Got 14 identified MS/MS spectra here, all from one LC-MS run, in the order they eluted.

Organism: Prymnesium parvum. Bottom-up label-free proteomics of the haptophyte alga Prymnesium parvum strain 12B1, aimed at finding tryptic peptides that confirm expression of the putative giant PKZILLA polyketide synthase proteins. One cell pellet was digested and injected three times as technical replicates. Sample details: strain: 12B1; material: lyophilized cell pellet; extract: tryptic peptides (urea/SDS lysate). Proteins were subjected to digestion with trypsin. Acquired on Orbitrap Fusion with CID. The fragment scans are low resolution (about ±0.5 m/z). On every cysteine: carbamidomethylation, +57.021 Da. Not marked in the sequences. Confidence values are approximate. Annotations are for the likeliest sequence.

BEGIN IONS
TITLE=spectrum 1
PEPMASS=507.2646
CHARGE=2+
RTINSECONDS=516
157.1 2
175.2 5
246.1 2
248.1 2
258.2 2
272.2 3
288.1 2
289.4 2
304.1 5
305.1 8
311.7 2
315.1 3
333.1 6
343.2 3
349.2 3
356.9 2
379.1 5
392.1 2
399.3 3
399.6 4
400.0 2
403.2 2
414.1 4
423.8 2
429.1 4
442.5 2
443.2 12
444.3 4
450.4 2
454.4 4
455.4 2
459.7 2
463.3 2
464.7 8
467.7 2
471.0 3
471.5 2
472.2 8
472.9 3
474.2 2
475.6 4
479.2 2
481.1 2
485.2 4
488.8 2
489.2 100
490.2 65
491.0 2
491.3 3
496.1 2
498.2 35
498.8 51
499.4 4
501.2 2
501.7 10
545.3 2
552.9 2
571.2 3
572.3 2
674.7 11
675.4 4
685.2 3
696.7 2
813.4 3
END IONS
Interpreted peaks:
  175.2 y(1)
  315.1 a(3)
  414.1 y(4)
  485.2 y(5)
  498.2 prec-18(2+)
Proposed peptides:
- RDAWAAAPR [good]
Formula: C44H68N16O12 | Matched intensity: 11% | Species: Prymnesium parvum

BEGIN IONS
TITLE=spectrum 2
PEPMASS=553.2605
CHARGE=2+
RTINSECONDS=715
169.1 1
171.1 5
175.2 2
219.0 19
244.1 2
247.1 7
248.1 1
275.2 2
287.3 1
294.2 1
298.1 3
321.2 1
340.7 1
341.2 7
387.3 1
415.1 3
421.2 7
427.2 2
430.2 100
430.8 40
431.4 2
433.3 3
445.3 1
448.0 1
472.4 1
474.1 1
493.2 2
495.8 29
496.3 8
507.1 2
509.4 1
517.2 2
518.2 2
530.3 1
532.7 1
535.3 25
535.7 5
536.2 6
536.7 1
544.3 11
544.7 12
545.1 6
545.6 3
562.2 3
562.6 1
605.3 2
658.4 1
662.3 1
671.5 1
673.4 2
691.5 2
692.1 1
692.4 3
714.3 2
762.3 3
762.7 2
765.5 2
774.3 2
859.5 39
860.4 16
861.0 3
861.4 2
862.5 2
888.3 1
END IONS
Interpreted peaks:
  219.0 a(2)
  247.1 b(2)
  415.1 b(4)
  421.2 y(8)-18(2+)
  430.2 y(8)(2+)
  433.3 y(4)
  495.8 y(9)(2+)
  562.2 y(5)
  762.3 y(7)
  859.5 y(8)
  860.4 y(8)+i
Proposed peptides:
- DMPAEETGKK [firm]
Formula: C45H76N12O18S | Matched intensity: 54% | Species: Prymnesium parvum

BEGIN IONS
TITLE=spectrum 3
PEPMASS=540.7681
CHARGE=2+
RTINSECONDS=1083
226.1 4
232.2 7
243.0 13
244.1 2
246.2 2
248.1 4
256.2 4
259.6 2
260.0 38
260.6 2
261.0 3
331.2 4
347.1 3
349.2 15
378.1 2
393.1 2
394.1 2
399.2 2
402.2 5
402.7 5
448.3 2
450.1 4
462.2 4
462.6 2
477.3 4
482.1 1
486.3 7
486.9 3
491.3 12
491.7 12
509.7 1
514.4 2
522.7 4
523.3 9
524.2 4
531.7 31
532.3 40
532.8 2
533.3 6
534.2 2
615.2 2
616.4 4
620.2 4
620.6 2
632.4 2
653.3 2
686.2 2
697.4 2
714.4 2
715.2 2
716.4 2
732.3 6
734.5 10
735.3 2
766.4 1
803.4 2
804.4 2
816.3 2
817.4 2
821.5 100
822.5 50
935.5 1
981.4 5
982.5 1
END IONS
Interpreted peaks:
  232.2 a(2)
  243.0 b(2)-17
  248.1 y(2)
  260.0 b(2)
  331.2 y(3)-18
  347.1 b(3)
  349.2 y(3)
  462.2 y(4)
  491.7 y(9)(2+)
  531.7 prec-18(2+)
  620.2 y(6)
  715.2 b(7)-17
  732.3 b(7)
  734.5 y(7)
  735.3 y(7)+i
  803.4 y(8)-18
  816.3 b(8)-17
  817.4 b(8)-17+i
  821.5 y(8)
  822.5 y(8)+i
  981.4 y(9)
  982.5 y(9)+i
Proposed peptides:
- VCSNSALTTK [firm]
Formula: C43H77N13O17S | Matched intensity: 66% | Species: Prymnesium parvum

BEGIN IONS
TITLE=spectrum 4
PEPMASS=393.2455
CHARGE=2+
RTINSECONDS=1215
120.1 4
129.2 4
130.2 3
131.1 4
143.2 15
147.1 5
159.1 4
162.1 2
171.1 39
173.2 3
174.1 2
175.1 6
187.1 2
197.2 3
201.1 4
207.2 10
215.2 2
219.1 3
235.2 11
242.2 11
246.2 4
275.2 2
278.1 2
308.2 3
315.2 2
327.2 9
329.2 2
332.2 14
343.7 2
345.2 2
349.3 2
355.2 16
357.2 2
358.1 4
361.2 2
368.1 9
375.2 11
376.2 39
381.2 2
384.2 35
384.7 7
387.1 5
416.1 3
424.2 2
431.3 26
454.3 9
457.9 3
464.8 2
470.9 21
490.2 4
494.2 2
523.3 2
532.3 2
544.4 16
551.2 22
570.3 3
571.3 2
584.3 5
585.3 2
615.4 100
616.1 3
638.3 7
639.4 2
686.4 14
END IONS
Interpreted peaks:
  129.2 y(1)-18
  143.2 a(2)
  147.1 y(1)
  171.1 b(2)
  242.2 b(3)
  275.2 y(2)
  308.2 y(6)(2+)
  327.2 a(4)
  332.2 y(3)
  355.2 b(4)
  384.2 prec-18(2+)
  431.3 y(4)
  454.3 b(5)
  544.4 y(5)
  615.4 y(6)
  686.4 y(7)
Proposed peptides:
- VAAIVGQK [firm]
Formula: C35H64N10O10 | Matched intensity: 57% | Species: Prymnesium parvum

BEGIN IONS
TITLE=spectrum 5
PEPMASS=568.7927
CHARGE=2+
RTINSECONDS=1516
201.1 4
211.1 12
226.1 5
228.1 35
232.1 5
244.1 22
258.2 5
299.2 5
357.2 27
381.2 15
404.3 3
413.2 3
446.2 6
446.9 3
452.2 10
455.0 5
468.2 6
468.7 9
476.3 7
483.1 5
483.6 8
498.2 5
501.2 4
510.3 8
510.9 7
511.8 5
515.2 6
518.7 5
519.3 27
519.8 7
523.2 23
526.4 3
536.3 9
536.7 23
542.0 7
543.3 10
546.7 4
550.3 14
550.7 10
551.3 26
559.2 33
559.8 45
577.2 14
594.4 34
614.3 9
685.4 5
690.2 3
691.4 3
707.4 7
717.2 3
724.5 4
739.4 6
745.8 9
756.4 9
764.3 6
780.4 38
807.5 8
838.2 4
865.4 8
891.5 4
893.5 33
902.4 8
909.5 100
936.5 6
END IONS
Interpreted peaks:
  211.1 b(2)-17
  226.1 y(2)-18
  228.1 b(2)
  244.1 y(2)
  357.2 b(3)
  381.2 y(3)
  452.2 y(4)
  510.3 y(9)-18(2+)
  515.2 a(4)
  519.3 y(9)(2+)
  523.2 y(5)
  543.3 b(4)
  559.8 prec-18(2+)
  577.2 y(6)-17
  594.4 y(6)
  614.3 b(5)
  685.4 b(6)
  739.4 b(7)-17
  756.4 b(7)
  780.4 y(7)
  865.4 a(8)
  891.5 y(8)-18
  893.5 b(8)
  909.5 y(8)
Proposed peptides:
- VQEWAAAHPK [firm]
Formula: C52H77N15O14 | Matched intensity: 63% | Species: Prymnesium parvum

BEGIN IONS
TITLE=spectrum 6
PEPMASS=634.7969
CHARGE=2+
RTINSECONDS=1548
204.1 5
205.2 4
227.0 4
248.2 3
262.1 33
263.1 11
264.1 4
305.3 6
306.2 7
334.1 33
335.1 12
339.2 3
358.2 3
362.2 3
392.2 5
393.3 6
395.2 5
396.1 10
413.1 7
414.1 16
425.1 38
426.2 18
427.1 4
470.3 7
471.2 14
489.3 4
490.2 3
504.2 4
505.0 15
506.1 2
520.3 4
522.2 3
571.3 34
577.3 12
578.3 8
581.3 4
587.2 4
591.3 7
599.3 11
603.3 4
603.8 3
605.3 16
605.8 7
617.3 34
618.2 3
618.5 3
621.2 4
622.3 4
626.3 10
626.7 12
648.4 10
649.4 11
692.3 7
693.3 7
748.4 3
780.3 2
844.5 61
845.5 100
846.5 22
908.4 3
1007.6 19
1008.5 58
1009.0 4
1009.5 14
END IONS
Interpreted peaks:
  248.2 y(2)
  262.1 b(2)
  362.2 y(3)
  425.1 b(3)
  504.2 b(4)-18
  522.2 b(4)
  577.3 y(5)
  603.3 b(5)-18
  621.2 b(5)
  648.4 y(6)
  692.3 b(6)
  844.5 y(8)
  1007.6 y(9)
Proposed peptides:
- TCYPVASQNTK [firm]
Formula: C53H85N15O19S | Matched intensity: 25% | Species: Prymnesium parvum

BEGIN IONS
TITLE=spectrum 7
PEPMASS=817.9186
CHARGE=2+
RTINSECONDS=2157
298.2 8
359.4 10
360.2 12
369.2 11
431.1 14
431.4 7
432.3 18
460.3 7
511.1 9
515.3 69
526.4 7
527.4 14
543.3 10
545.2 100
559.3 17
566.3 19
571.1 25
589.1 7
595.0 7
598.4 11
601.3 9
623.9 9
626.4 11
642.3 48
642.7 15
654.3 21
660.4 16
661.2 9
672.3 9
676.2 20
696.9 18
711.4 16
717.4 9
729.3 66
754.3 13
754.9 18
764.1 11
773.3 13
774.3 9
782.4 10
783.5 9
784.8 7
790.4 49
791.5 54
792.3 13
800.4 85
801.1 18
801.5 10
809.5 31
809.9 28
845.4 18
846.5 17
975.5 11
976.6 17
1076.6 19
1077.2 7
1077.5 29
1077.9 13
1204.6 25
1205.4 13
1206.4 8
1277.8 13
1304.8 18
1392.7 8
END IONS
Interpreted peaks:
  359.4 b(7)(2+) or b(3)
  431.4 y(4)
  432.3 a(4)
  460.3 b(4)
  545.2 b(10)(2+)
  559.3 b(5)
  642.3 b(6)-18
  660.4 b(6)
  717.4 b(7)
  790.4 y(7)
  845.4 b(8)
  975.5 y(9)
  1076.6 y(10)
  1204.6 b(11)
  1205.4 b(11)+i
Proposed peptides:
- KDDTVTGKPFDVNAK [firm]
Formula: C71H115N19O25 | Matched intensity: 29% | Species: Prymnesium parvum

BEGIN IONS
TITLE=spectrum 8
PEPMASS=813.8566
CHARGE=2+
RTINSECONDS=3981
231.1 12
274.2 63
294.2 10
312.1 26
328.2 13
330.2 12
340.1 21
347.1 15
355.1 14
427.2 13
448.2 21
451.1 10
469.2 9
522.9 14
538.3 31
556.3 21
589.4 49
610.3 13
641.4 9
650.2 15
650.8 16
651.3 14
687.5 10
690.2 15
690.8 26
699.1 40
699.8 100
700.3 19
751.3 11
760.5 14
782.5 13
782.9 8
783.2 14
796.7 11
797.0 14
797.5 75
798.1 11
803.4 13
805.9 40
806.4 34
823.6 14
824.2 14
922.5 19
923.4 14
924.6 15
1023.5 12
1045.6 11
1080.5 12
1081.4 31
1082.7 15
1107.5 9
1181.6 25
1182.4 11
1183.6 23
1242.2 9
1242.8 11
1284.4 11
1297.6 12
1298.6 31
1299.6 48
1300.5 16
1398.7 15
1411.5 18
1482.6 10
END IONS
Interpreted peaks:
  231.1 b(2)
  312.1 b(3)-18
  330.2 b(3)
  448.2 y(4)
  699.1 y(13)(2+)
  922.5 y(8)
  923.4 y(8)+i
  1023.5 y(9)
  1080.5 y(10)
  1297.6 y(12)
Proposed peptides:
- VMVGCGTVM(+15.99)DIDDAK [good]
Formula: C65H111N17O25S3 | Matched intensity: 14% | Species: Prymnesium parvum

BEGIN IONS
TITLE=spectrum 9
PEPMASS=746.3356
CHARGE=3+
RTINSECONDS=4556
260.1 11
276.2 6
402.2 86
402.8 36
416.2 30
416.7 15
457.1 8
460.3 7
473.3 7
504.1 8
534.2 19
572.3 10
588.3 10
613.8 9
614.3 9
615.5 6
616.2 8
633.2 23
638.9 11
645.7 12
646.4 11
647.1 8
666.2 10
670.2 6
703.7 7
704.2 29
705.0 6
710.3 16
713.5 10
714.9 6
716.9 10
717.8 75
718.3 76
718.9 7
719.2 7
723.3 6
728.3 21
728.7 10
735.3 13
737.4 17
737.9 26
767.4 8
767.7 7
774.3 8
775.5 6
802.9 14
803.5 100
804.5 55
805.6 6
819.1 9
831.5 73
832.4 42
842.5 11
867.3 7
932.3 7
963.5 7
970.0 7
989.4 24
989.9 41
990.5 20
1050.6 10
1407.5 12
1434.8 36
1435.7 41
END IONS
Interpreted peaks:
  260.1 b(2)
  416.2 y(7)(2+)
  504.1 b(4)
  534.2 y(4)
  588.3 y(10)-18(2+)
  633.2 b(5)
  645.7 y(11)(2+)
  703.7 b(12)(2+)
  704.2 b(6)
  705.0 b(6)+i
  710.3 y(12)(2+)
  713.5 y(18)(3+)
  767.4 y(13)(2+)
  802.9 y(14)(2+)
  819.1 b(7)
  831.5 y(7)
  832.4 y(7)+i
  867.3 y(15)(2+)
  932.3 y(16)(2+)
  989.9 y(17)(2+)
Proposed peptides:
- VCDEEADKPCAMPSIVLM(+15.99)R [firm]
Formula: C91H153N25O32S4 | Matched intensity: 30% | Species: Prymnesium parvum

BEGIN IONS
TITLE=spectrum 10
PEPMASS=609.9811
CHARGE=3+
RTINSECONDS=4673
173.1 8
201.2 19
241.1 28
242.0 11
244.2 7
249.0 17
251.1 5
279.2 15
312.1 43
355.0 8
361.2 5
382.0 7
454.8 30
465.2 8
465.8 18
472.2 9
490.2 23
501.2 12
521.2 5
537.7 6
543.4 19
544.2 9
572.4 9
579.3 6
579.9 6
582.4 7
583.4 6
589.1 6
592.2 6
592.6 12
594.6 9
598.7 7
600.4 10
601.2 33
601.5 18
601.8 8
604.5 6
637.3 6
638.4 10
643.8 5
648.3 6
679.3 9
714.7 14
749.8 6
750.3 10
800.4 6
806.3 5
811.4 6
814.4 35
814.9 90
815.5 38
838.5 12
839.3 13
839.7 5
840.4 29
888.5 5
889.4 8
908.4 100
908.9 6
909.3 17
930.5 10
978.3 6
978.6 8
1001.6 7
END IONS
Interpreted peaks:
  173.1 a(2)
  201.2 b(2)
  312.1 b(3)-18
  472.2 b(5)
  543.4 b(6)
  544.2 b(6)+i
  579.3 y(10)(2+)
  679.3 y(12)(2+)
  714.7 y(13)(2+)
  750.3 y(14)(2+)
  814.9 y(15)(2+)
  888.5 y(8)
Proposed peptides:
- TVEAAAQLRDPIDAAMR [good]
Formula: C76H130N24O26S | Matched intensity: 26% | Species: Prymnesium parvum

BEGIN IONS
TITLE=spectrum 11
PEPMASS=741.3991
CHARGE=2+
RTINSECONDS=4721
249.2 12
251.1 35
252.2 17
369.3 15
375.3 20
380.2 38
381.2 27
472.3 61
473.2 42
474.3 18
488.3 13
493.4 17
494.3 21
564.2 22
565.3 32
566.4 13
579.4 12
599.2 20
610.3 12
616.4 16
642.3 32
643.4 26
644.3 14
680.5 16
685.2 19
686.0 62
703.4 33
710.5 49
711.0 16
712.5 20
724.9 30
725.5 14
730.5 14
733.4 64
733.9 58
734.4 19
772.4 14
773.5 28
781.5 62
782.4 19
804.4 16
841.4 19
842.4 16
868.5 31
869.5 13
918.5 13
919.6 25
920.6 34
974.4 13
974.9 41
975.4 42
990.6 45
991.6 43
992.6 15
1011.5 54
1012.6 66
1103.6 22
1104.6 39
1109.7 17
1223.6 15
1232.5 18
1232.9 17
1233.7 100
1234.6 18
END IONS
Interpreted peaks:
  251.1 b(2)
  375.3 y(3)
  380.2 b(3)
  472.3 y(4)
  493.4 b(4)
  564.2 b(5)
  616.4 y(11)(2+)
  642.3 y(6)
  918.5 y(8)
Proposed peptides:
- IHEIAFEGLPVEK [good]
Formula: C69H108N16O20 | Matched intensity: 14% | Species: Prymnesium parvum

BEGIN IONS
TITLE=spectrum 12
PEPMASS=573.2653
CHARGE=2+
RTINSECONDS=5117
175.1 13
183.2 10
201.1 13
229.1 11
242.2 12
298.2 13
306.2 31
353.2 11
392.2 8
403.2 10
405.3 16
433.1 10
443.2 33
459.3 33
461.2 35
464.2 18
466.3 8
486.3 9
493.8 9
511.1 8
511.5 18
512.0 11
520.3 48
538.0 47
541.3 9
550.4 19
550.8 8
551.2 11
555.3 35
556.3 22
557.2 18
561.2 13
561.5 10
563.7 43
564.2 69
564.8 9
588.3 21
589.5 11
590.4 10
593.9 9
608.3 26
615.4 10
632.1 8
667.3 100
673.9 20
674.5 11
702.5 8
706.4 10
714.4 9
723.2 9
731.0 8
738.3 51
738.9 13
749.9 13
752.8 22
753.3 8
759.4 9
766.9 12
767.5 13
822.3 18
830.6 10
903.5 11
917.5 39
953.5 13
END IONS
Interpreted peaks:
  175.1 y(1)
  201.1 a(2)
  229.1 b(2)
  298.2 b(3)-18
  306.2 y(2)
  405.3 y(3)
  459.3 y(7)(2+)
  461.2 b(4)-18
  520.3 y(4)
  564.2 prec-18(2+)
  608.3 b(5)-18
  667.3 y(5)
  723.2 b(6)-18
  917.5 y(7)
  953.5 b(8)-18
Proposed peptides:
- EVSYFDVMR [firm]
Formula: C51H76N12O16S | Matched intensity: 39% | Species: Prymnesium parvum

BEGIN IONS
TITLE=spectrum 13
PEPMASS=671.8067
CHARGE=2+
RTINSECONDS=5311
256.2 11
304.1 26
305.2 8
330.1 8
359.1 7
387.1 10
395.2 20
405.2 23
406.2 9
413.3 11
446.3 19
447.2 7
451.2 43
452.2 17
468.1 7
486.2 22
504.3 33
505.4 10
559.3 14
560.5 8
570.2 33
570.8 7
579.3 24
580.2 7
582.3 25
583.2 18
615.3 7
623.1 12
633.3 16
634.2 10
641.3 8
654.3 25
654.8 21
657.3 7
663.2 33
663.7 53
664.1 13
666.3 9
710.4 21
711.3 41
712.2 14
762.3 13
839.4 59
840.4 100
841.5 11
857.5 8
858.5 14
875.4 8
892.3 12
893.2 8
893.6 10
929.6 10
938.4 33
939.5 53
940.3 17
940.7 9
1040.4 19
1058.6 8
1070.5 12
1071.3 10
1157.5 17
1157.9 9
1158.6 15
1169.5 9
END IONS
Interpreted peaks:
  256.2 b(3)-18
  304.1 y(2)
  387.1 b(4)-18
  405.2 b(4)
  406.2 b(4)+i
  451.2 y(3)
  452.2 y(3)+i
  486.2 b(5)-18
  504.3 b(5)
  505.4 b(5)+i
  582.3 y(4)
  615.3 b(6)-18
  633.3 b(6)
  663.2 prec-18(2+)
  663.7 prec-17(2+)
  710.4 y(5)
  839.4 y(6)
  875.4 b(8)-17
  892.3 b(8)
  893.2 b(8)+i
  938.4 y(7)
Proposed peptides:
- VSSMVEQMFER [firm]
Formula: C56H91N15O19S2 | Matched intensity: 41% | Species: Prymnesium parvum

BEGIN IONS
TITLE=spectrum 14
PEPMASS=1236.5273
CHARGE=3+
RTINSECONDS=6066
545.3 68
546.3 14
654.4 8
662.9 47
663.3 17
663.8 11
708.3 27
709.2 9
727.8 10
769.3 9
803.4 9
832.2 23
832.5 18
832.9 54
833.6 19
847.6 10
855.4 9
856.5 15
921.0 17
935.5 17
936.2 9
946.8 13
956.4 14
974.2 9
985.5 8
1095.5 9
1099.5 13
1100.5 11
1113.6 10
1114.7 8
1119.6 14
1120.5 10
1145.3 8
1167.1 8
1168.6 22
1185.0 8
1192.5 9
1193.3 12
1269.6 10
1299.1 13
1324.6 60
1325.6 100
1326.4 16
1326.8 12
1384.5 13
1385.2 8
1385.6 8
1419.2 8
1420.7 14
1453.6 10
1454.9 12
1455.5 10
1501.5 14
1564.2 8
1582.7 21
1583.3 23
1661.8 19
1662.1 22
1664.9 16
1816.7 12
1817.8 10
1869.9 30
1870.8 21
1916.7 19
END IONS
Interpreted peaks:
  545.3 y(5)
  546.3 y(5)+i
  654.4 b(7)
  662.9 y(11)(2+)
  708.3 y(6)
  709.2 y(6)+i
  769.3 b(8)
  832.5 y(14)(2+)
  855.4 y(7)
  1095.5 b(12)-18
  1099.5 y(9)
  1100.5 y(9)+i
  1113.6 b(12)
  1114.7 b(12)+i
  1185.0 y(20)(2+)
  1192.5 b(23)(2+)
  1324.6 y(11)
  1384.5 y(24)(2+)
  1453.6 y(12) or b(15)
  1582.7 b(16)
Proposed peptides:
- DVTAPVADTAGDEPNESDMEPLEPQDEFYPSGER [good]
Formula: C156H231N39O64S | Matched intensity: 34% | Species: Prymnesium parvum